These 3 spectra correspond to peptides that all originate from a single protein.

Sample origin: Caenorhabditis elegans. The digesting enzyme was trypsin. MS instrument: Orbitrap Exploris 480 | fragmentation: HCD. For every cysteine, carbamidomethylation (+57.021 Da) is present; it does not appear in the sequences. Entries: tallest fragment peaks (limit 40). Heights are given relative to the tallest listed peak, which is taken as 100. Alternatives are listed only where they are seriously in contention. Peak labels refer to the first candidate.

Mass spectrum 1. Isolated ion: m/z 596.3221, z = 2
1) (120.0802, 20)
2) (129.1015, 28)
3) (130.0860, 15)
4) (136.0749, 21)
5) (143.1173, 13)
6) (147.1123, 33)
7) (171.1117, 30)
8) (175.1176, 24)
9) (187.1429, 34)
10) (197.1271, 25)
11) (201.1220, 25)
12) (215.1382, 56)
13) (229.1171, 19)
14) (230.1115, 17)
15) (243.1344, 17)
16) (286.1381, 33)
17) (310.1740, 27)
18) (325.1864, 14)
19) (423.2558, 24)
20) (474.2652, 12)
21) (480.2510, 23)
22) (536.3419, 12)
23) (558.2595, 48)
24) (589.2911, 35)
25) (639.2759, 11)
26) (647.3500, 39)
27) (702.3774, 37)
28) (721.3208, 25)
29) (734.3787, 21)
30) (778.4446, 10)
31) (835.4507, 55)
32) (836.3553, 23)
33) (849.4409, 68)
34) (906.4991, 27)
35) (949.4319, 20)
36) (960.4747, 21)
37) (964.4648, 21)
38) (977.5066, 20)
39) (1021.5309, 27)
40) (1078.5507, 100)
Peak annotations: y1-H2O+ 129.10, y1-NH3+ 130.09, imm. Y 136.07, a2+ 143.12, y1+ 147.11, b2+ 171.11, b3+ 286.14, y2+ 310.17, y3+ 423.26, y4+ 536.34, b7-NH3+ 639.28, y6+ 778.44, y8+ 906.50, y9+ 1021.53, y10+ 1078.55
Candidate: IGDAGNQILYK
Confidence: 99%

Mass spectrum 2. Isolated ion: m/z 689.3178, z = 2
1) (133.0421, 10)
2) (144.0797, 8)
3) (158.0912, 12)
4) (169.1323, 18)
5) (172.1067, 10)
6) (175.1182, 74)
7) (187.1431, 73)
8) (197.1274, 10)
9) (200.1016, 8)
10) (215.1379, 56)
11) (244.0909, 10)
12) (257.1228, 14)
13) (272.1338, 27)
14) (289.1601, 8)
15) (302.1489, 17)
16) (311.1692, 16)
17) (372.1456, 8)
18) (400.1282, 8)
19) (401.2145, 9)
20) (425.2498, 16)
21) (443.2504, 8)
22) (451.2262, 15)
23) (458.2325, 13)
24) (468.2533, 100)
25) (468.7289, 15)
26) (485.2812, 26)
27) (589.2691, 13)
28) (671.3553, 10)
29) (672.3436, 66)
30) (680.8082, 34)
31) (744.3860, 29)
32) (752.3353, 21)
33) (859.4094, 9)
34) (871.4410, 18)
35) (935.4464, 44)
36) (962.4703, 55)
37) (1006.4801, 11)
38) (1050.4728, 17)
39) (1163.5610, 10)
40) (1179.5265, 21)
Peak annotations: y1-NH3+ 158.09, y1+ 175.12, b2+ 244.09, b3+ 372.15, precursor-NH3++ 680.81, y6+ 744.39, y7+ 859.41, y8+ 1006.48
Candidate: DQQFDPELETR
Confidence: 99%

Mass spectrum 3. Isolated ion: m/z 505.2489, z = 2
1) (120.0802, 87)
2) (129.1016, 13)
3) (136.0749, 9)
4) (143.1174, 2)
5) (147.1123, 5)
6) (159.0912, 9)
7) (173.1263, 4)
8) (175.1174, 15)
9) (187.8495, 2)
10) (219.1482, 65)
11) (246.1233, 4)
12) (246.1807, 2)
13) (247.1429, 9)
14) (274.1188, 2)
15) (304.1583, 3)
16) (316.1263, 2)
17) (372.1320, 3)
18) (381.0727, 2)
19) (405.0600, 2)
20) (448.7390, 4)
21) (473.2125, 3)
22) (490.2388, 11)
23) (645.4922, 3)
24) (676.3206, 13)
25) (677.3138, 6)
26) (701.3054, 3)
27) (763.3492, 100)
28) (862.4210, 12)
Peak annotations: imm. F 120.08, imm. W 159.09, y1+ 175.12, a2+ 219.15, int SW-CO 246.12, b2+ 247.14, int SW 274.12, y2+ 304.16, int WE 316.13, y3-NH3+ 473.21, y3+ 490.24, y4+ 676.32, y5+ 763.35, y6+ 862.42
Candidate: FVSWWER
Confidence: 99%

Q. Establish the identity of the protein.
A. Nuclear exosome regulator NRDE2 (nrde-2, G5EG51).

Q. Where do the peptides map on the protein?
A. FVSWWER (827-833), DQQFDPELETR (1126-1136), IGDAGNQILYK (1155-1165).

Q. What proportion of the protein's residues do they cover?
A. They cover 2% of the protein, 29 of its 1270 residues.